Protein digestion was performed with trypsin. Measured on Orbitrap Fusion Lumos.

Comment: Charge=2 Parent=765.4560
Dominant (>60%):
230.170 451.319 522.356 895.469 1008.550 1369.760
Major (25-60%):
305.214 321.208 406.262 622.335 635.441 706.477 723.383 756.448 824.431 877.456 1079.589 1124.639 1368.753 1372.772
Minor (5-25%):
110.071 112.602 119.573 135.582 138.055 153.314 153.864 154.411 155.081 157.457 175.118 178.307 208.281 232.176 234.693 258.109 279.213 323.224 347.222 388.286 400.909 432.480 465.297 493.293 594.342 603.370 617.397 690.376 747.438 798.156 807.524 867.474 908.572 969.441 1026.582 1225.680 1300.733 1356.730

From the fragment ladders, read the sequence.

The precursor at m/z 765.4560, charge 2+, has a neutral mass of 1528.897 Da.

In the y series, reading runs from the C-terminus and begins at water plus a proton (19.018):
y1 451.319: +432.301 = K(+304.21)
y2 522.356: +71.037 = A
y3 635.441: +113.085 = L/I
y4 706.477: +71.036 = A
y5 807.524: +101.047 = T
y6 908.572: +101.048 = T
y8 1124.639: +216.067 = possibly D + T, or E + S (order not shown)
Last y -> MH+ (whole peptide): 405.27 = T with the terminal +304.21

For the b series, read from the N-terminus and start from a proton (1.007):
b1 406.262: +405.255 = T with the terminal +304.21
b2 493.293: +87.031 = S
b3 622.335: +129.042 = E
b4 723.383: +101.048 = T
b5 824.431: +101.048 = T
b6 895.469: +71.038 = A
b7 1008.550: +113.081 = L/I
b8 1079.589: +71.039 = A
What is left from the last b ion to MH+ less water: 432.31 = K(+304.21)

Matched peptide: (tmtpro)-TSETTALAK(tmtpro). Calculated mass: 1528.896 Da. The masses do not tell L from I, so that choice is not read from the ladders.

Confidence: 99%
Ion assignments: y1 +K(tmtpro) (451.319); y2 +A (522.356); y3 +L (635.441); y4 +A (706.477); y5 +T (807.524); y6 +T (908.572); y8 +SE (1124.639); b1 +(tmtpro)-T (406.262); b2 +S (493.293); b3 +E (622.335); b4 +T (723.383); b5 +T (824.431); b6 +A (895.469); b7 +L (1008.550); b8 +A (1079.589); b6-H2O (877.456); a2 (465.297); a3 (594.342); a6 (867.474); p-H2O++ (756.448); whole tag (305.214)